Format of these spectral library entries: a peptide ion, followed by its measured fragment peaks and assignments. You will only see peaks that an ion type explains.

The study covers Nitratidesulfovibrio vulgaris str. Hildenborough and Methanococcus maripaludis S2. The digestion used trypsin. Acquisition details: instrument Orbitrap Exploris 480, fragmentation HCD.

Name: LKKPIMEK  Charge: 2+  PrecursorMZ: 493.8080
129.1024	100	y(1)-H2O
130.0868	4	y(1)-NH3
147.1131	10	y(1)
183.1499	2	internal PI-CO
211.1449	4	internal PI
225.1603	3	b(2)-NH3
242.1866	13	b(2)
257.1980	7	internal KK
258.1454	5	y(2)-H2O
261.0914	1	internal ME
276.1556	4	y(2)
339.2374	2	internal KPI
342.1849	3	internal PIM
352.2726	1	b(3)-H2O
364.7055	2	y(6)-NH3(2+)
370.2829	2	b(3)
373.2201	4	y(6)(2+)
407.1964	12	y(3)
428.7532	3	y(7)-NH3(2+)
437.2664	17	y(7)(2+)
470.2837	3	internal KPIM
471.2258	6	internal PIME
484.8024	2	prec-H2O(2+)
520.2798	4	y(4)
580.4157	1	b(5)
599.3235	7	y(5)-H2O
617.3340	68	y(5)
711.4596	2	b(6)
727.4189	10	y(6)-H2O
745.4291	64	y(6)
840.5056	4	b(7)
855.5172	1	y(7)-H2O
873.5247	10	y(7)
How sure: 0.99

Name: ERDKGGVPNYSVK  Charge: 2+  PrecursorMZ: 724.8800
129.1024	22	y(1)-H2O
130.0866	12	y(1)-NH3
136.0758	10	imm. Y
147.1130	29	y(1)
212.1034	15	internal PN
246.1816	21	y(2)
269.1260	6	b(2)-NH3
286.1502	7	b(2)
333.2132	26	y(3)
375.1672	10	internal PNY
401.1776	13	b(3)
462.1989	5	internal PNYS
468.7310	4	b(9)-NH3(2+)
477.2449	7	b(9)(2+)
496.2774	15	y(4)
529.2761	5	b(4)
550.2648	4	b(10)-NH3(2+)
558.7762	13	b(10)(2+)
561.2708	4	internal PNYSV
602.2930	38	b(11)(2+)
610.3268	4	y(5)
642.8193	24	b(12)-H2O(2+)
651.8268	34	b(12)(2+)
660.3575	33	y(12)(2+)
707.3710	81	y(6)
714.3919	27	a(7)
715.8735	100	prec-H2O(2+)
742.3856	74	b(7)
839.4326	5	b(8)
920.4927	7	y(9)
953.4811	17	b(9)
1048.5803	11	y(10)
1088.5490	13	a(10)
1116.5424	19	b(10)
1163.6163	8	y(11)
1185.5638	12	b(11)-H2O
1203.5791	19	b(11)
1274.6533	13	a(12)
1302.6517	19	b(12)
How sure: 0.99